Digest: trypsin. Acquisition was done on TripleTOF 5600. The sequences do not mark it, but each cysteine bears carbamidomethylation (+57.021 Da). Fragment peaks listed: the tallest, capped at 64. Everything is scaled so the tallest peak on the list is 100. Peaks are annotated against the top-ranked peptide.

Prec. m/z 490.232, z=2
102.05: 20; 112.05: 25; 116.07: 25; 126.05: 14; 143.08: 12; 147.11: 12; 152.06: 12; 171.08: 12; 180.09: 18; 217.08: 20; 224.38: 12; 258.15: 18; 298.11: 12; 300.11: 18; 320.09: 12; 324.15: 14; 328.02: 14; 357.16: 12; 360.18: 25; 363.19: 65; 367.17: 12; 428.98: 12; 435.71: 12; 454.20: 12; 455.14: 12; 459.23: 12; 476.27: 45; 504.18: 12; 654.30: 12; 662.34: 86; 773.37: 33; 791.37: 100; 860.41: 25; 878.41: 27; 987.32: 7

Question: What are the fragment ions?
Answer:
102.05: imm. E
147.11: y1
171.08: b2-H2O
258.15: y2-H2O
300.11: b3-H2O
363.19: y3
476.27: y4
504.18: b5
662.34: y6
773.37: y7-H2O
791.37: y7
860.41: y8-H2O
878.41: y8

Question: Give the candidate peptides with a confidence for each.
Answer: TSEGEISEK
ID confidence: confident, 99%

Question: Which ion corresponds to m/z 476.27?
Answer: Ion: y4. m/z: 476.27. Corresponds to the last 4 residues (ISEK), charge 1+.

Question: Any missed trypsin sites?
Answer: None.

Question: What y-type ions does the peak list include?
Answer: y1, y3, y4, y6, y7 and y8.

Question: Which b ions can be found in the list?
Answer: b5.